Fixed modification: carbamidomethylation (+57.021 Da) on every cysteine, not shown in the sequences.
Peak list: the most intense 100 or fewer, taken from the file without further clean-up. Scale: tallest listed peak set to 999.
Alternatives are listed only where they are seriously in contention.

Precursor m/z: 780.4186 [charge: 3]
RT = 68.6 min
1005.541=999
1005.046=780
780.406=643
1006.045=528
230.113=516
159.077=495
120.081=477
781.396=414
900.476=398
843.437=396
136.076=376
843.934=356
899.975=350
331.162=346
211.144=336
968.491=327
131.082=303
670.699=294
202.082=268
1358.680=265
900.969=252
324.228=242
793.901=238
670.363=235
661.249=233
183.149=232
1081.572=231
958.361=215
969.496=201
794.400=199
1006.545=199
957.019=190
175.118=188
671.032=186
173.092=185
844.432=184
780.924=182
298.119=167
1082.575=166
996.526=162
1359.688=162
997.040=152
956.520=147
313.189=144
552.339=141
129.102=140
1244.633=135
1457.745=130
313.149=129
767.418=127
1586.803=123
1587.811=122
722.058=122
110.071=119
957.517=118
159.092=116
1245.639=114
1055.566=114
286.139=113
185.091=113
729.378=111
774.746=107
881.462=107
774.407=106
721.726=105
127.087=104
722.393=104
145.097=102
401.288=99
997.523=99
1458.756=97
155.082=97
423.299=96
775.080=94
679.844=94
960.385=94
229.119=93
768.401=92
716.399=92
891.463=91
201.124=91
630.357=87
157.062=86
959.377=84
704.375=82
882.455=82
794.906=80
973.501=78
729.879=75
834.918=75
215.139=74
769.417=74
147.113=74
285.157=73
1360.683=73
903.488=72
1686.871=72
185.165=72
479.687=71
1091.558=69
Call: SAATPLLVEVNYLSNHNDIIR
Match confidence: 0.99
Modifications: none | Share of listed intensity explained: 69% | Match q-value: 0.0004 | Measured neutral mass: 2338.234 Da
What each peak is: y17++ isotope 1005.541, y17++ 1005.046, y17++ 2nd isotope 1006.045, b3 230.113, b2 159.077, y15++ isotope 900.476, y14++ 843.437, immonium Y 136.076, y14++ isotope 843.934, y15++ 899.975, b4 331.162, PL internal 211.144, y8 968.491, a2 131.082, SN internal 202.082, y11 1358.680, PLL internal 324.228, y13++ 793.901, PL-CO internal 183.149, y9 1081.572, y8 isotope 969.496, y13++ isotope 794.400, y17++ 3rd isotope 1006.545, y16++ isotope 957.019, y1 175.118, AT internal 173.092, y14++ 2nd isotope 844.432, y9 isotope 1082.575, y17-NH3++ 996.526, y11 isotope 1359.688, y16++ 956.520, PLLVE internal 552.339, y10 1244.633, y12 1457.745, b4-H2O 313.149, y6 767.418, y13 1586.803, y13 isotope 1587.811, immonium H 110.071, y16++ 2nd isotope 957.517, y10 isotope 1245.639, y18++ 1055.566, y12++ 729.378, precursor-H2O+++ isotope 774.746, y7 881.462, precursor-H2O+++ 774.407, AT-CO internal 145.097, y3 401.288, y12 isotope 1458.756, AT-H2O internal 155.082, PLLV internal 423.299, precursor-H2O+++ 2nd isotope 775.080, y11++ 679.844, VE internal 229.119, y15-NH3++ 891.463, LS internal 201.124, y5 630.357, y13++ 2nd isotope 794.906, y12++ isotope 729.879, y14-NH3++ 834.918, y11 2nd isotope 1360.683

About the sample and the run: The biological source of the sample is Scophthalmus maximus. Turbot were injected intraperitoneally with PBS, live Edwardsiella piscicida EIB202, or inactivated EIB202 to test how immune stimulation changes the liver lipid droplet proteome. Liver lipid droplets were isolated 48 hours after injection and analysed by label-free quantitative proteomics. Experimental condition: material: liver lipid droplets; time: 48 hours post-injection; treatment: PBS injection (control). Protein cleavage by trypsin. Peptides were fragmented with HCD and the spectra were recorded on Q Exactive HF.